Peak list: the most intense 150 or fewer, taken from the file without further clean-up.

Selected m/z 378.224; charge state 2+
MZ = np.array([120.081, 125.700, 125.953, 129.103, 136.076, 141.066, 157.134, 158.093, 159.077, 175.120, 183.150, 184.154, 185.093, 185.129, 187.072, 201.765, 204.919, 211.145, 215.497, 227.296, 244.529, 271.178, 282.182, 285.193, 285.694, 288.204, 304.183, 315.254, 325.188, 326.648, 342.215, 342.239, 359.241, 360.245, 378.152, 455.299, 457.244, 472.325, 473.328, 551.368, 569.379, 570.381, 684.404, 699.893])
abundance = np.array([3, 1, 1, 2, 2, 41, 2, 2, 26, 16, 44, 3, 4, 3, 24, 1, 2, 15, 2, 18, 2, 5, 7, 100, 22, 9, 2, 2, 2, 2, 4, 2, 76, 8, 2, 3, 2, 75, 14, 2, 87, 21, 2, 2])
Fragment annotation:
175.12 → y1
288.20 → y2
359.24 → y3
472.33 → y4
569.38 → y5
285.19 → y5++
684.40 → y6
187.07 → b2
158.09 → y1-NH3
271.18 → y2-NH3
342.22 → y3-NH3
455.30 → y4-NH3
159.08 → a2
157.13 → LA-CO internal
183.15 → PL-CO internal
185.13 → LA internal
211.15 → PL internal
282.18 → PLA internal
184.15 → PL-CO internal isotope
285.69 → y5++ isotope
360.25 → y3 isotope
473.33 → y4 isotope
570.38 → y5 isotope
Top candidate: ADPLALR
Assignment confidence: 0.99
Chemical formula: C33H58N10O10; Explained intensity: 86%; Cleavages seen: 6 of 6; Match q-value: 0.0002

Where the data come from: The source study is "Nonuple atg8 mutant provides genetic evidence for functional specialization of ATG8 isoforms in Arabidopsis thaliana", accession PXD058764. Source organism: Arabidopsis thaliana. Recorded for this sample: strain: Col-0; material: seedlings, 7-day-old; extract: streptavidin pull-down of biotinylated proteins, on-bead trypsin digest. The proteins were cleaved with trypsin. MS2 spectra: HCD, acquired on Orbitrap Exploris 480.